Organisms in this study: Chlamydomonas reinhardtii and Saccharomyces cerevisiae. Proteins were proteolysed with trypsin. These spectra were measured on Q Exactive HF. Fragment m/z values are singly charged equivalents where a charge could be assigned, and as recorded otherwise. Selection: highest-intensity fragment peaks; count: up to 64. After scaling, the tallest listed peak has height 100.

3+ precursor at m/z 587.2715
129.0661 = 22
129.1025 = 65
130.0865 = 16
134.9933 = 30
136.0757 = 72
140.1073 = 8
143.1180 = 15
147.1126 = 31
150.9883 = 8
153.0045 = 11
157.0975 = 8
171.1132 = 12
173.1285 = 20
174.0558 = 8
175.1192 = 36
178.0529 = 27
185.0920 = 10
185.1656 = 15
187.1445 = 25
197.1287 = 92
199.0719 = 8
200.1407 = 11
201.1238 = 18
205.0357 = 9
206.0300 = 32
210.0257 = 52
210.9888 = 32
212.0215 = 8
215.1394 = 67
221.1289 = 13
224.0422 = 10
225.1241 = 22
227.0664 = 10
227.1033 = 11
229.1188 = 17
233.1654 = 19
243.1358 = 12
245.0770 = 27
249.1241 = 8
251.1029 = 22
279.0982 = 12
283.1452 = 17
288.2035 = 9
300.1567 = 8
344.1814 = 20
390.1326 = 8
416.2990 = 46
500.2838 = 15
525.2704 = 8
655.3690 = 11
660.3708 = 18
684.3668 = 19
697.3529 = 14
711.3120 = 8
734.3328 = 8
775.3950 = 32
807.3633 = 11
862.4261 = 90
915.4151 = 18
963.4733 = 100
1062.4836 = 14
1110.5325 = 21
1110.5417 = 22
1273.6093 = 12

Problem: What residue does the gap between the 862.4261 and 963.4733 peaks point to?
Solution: Measured gap 101.0472 versus residue mass 101.0477: a match to threonine (T).

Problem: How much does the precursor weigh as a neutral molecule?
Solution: From (m/z − 1.00728) × 3 we get 1758.793 Da.

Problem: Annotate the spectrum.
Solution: 129.10 y(1)-H2O, 130.09 y(1)-NH3, 136.08 Y immonium, 147.11 y(1), 200.14 y(3)-NH3(2+), 215.14 a(2), 225.12 b(2)-H2O, 243.14 b(2), 344.18 a(3), 416.30 y(3), 660.37 y(5), 775.40 y(6), 807.36 b(13)(2+), 862.43 y(7), 963.47 y(8), 1110.54 y(9), 1273.61 y(10)

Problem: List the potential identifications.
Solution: EIEDYFTSDEDIRK (0.99)

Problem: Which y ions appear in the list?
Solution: y1, y3, y5, y6, y7, y8, y9 and y10.

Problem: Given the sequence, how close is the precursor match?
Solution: With a calculated m/z of 587.2722, the error comes to -1.2 ppm.

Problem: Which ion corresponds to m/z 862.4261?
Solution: The peak at m/z 862.4261 is assigned to y(7), which represents the last 7 residues (SDEDIRK), charge 1+.